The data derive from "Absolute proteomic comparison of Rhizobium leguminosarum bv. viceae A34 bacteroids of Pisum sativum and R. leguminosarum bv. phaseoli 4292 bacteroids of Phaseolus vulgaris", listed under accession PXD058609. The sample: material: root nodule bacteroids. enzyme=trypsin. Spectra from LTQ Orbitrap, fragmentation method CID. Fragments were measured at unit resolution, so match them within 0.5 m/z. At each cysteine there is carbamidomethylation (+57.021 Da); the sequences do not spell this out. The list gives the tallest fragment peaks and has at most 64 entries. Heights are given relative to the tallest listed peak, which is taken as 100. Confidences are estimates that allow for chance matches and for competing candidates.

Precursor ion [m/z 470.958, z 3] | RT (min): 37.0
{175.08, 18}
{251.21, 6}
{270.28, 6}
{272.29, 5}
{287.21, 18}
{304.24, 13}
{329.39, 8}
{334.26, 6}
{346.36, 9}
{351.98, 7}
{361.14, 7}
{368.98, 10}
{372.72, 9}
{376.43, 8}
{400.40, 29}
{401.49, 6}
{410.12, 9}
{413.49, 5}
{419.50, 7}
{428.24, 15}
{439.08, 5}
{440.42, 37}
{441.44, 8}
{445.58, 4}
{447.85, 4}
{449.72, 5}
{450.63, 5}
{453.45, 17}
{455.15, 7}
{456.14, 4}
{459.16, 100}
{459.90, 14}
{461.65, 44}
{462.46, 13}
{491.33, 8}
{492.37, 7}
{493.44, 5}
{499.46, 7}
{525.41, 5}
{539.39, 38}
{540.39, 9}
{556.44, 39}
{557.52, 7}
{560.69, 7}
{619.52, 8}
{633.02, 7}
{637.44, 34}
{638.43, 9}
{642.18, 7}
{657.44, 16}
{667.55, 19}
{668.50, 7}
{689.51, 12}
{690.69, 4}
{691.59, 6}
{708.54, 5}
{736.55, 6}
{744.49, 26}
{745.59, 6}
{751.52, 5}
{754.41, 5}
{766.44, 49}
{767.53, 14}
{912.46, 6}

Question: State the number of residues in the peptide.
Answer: It has 13 residues.

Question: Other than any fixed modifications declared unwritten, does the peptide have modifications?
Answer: No.

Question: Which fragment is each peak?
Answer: 400.40 y3, 499.46 y4, 556.44 y5, 657.44 y6, 329.39 y6^2, 744.49 y7, 372.72 y7^2, 440.42 b4, 539.39 b5, 667.55 b6, 334.26 b6^2, 633.02 b12^2, 736.55 b7-H2O, 368.98 b7-H2O^2, 401.49 y3+i, 441.44 b4+i, 540.39 b5+i, 557.52 y5+i, 668.50 b6+i, 745.59 y7+i

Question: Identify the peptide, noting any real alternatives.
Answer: {"RVIAVQSTGVPRK": 0.99}

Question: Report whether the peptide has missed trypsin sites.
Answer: After R1 and R12; 2 in total.

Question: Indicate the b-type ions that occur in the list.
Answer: b4, b5, b6 and b12.